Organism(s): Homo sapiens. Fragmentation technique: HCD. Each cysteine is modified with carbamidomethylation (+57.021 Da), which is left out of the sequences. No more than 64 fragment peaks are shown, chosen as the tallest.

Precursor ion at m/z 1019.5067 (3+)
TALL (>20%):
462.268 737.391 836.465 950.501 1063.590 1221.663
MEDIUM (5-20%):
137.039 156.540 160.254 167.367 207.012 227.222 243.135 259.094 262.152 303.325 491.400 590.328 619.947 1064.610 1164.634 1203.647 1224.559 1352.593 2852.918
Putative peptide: [Acetyl]-TFCSLDICLAQLEELGTLNVFQTVSR
Match probability: 0.90
Mods: acetylation on the N-terminus | Calculated mass: 3055.4995 Da | Matched intensity: 79% | Cleavages seen: 9 of 25 | Protein: Tyrosine-protein phosphatase non-receptor type 9 (PTPN9, P43378) | Species: Homo sapiens
Ions assigned:
  1221.663 y11
  737.391 y6
  950.501 y8
  1063.590 y9
  462.268 y4
  836.465 y7
  1164.634 y10
  262.152 y2
  590.328 y5
  1203.647 y11-H2O
  259.094 internal-EE
  243.135 internal-LE